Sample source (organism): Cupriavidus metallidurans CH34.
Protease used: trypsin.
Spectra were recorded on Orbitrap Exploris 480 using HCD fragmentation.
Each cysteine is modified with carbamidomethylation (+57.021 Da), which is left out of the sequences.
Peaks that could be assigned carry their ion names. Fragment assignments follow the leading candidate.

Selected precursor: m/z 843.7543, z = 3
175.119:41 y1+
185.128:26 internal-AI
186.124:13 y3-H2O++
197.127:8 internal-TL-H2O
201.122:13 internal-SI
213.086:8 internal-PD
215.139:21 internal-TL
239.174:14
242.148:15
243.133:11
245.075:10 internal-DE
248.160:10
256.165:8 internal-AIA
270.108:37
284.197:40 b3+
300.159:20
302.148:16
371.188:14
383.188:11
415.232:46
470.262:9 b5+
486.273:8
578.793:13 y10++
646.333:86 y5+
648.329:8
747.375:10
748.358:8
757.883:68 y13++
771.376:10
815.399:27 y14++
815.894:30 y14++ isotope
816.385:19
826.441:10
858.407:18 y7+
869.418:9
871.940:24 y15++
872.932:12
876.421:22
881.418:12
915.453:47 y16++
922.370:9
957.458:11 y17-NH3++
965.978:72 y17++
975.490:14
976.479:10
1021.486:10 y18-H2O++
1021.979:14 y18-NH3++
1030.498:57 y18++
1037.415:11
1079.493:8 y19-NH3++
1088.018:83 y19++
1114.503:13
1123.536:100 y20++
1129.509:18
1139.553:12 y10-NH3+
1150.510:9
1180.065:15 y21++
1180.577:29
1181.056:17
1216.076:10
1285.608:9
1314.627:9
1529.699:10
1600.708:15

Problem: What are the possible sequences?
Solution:
#1 VAIADETSIDNMLAARPDCPTLR | almost certain

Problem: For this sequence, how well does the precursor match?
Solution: m/z calculated: 843.7527. Resulting error: +1.9 ppm.